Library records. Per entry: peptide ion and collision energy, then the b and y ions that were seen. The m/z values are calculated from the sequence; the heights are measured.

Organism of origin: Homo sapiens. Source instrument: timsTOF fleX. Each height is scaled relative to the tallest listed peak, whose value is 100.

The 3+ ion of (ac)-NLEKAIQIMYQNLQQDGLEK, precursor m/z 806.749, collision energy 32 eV
598.320 24 b5
711.404 18 b6
790.393 67 y13++
801.421 100 b13++
854.422 51 y14++
910.964 32 y15++

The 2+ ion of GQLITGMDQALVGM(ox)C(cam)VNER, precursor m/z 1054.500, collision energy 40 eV
412.255 64 b4
570.325 15 b6
677.304 14 y5
701.365 100 b7
816.392 66 b8
881.360 31 y7
944.451 89 b9
980.429 86 y8
1093.513 66 y9
1164.550 12 y10
1407.635 73 y12

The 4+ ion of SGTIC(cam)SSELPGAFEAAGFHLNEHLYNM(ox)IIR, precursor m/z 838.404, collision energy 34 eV
246.108 100 b3
359.193 51 b4
519.223 71 b5
606.255 71 b6
659.832 47 y10++
662.365 56 y5
693.287 73 b7
784.904 86 y12++
822.330 81 b8
886.949 92 y14++
922.467 59 y15++
935.414 68 b9
957.986 83 y16++
1022.507 57 y17++
1089.488 46 b11
1096.041 80 y18++
1160.071 67 y20++
1160.525 48 b12
1208.597 53 y21++
1263.589 77 b24++
1307.594 72 b13

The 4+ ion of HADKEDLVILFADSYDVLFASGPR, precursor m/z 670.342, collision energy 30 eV
272.172 36 y2
329.193 20 y3
405.193 70 b7++
416.225 39 y4
454.727 34 b8++
487.262 44 y5
511.269 55 b9++
567.811 66 b10++
634.331 90 y6
641.346 39 b11++
676.864 35 b12++
696.295 37 b6
734.378 36 b13++
747.415 100 y7
777.894 39 b14++
809.379 17 b7
846.483 29 y8
908.447 24 b8
916.939 51 b16++
961.510 40 y9
966.473 29 b17++
1021.531 19 b9
1023.015 35 b18++
1134.615 7 b10
1281.684 25 b11
1326.632 15 y12

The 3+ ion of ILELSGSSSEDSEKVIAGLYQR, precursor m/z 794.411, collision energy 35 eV
356.218 47 b3
466.241 8 y3
469.302 43 b4
556.334 30 b5
579.325 34 y4
613.356 35 b6
632.356 39 y11++
636.346 23 y5
689.870 40 y12++
700.388 30 b7
707.383 88 y6
820.468 36 y7
841.423 33 y15++
874.452 49 b9
884.939 100 y16++
901.955 40 b18++
913.450 40 y17++
919.536 34 y8
956.966 40 y18++
958.497 61 b19++
1003.494 34 b10
1013.508 75 y19++
1047.631 14 y9
1078.029 65 y20++
1134.571 61 y21++
1176.674 14 y10
1263.706 7 y11

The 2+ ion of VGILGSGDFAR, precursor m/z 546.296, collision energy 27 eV
383.265 9 b4
508.251 7 y4
527.319 22 b6
565.273 30 y5
652.305 13 y6
709.326 100 y7
822.410 35 y8
935.495 13 y9
992.516 11 y10

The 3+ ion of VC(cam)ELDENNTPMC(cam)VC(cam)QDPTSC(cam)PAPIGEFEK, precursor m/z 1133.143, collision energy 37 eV
389.149 56 b3
423.224 65 y3
494.261 58 y9++
502.233 8 b4
574.276 38 y10++
609.288 42 y5
617.792 38 y11++
716.842 52 y13++
746.303 18 b6
774.356 42 y14++
819.425 100 y7
838.385 36 y15++
860.345 47 b7
890.462 33 y8
918.401 49 y16++
967.935 36 y17++
974.388 27 b8
987.515 41 y9
1047.950 59 y18++
1075.436 8 b9
1147.545 8 y10
1161.997 77 y20++
1212.521 20 y21++
1234.577 9 y11
1303.529 20 b11
1326.563 54 y23++
1432.678 37 y13